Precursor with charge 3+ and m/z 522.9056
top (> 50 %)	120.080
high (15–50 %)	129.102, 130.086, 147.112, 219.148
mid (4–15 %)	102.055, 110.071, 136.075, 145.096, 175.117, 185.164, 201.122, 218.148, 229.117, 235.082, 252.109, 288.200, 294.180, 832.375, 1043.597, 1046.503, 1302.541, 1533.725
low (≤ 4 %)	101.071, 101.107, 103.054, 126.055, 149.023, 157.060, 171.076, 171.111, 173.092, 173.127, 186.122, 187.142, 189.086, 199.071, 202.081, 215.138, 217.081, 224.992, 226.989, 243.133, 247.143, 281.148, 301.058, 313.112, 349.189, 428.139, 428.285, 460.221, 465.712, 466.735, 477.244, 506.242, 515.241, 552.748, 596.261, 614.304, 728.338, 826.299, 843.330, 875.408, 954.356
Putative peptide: FVESNDFNHQMAK (almost certain, 99%)
Elemental formula: C68H99N19O22S
Monoisotopic mass: 1565.6933 Da
Intensity explained: 67%
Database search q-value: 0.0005
Observed mass: 1565.695 Da
Residues whose order the peaks leave open: F1-V2, N5-D6
Fragment ions: 101.071 -> immonium Q | 101.107 -> immonium K | 102.055 -> immonium E | 110.071 -> immonium H | 120.080 -> immonium F | 129.102 -> y1-H2O | 130.086 -> y1-NH3 | 147.112 -> y1 | 189.086 -> int. ES-CO | 199.071 -> int. ES-H2O | 201.122 -> y2-NH3 | 202.081 -> int. SN | 217.081 -> int. ES | 218.148 -> y2 | 219.148 -> a2 | 229.117 -> int. VE | 247.143 -> b2 | 252.109 -> int. NH | 349.189 -> y3 | 460.221 -> y4-NH3 | 477.244 -> y4 | 552.748 -> y9(2+) | 596.261 -> y10(2+) | 614.304 -> y5 | 728.338 -> y6 | 875.408 -> y7 | 1302.541 -> y11-H2O

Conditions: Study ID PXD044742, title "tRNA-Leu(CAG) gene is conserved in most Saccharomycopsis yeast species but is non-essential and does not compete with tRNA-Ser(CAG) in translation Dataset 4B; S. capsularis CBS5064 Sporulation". In terms of species, the sample is from Saccharomycopsis capsularis. Recorded for this sample: strain: CBS 5064; material: cells; treatment: sporulation conditions; medium: YM agar; time: 24 days at 25 °C. Cleaved with trypsin. Spectra were acquired on Q Exactive. Fragment m/z values are singly charged equivalents where a charge could be assigned, and as recorded otherwise.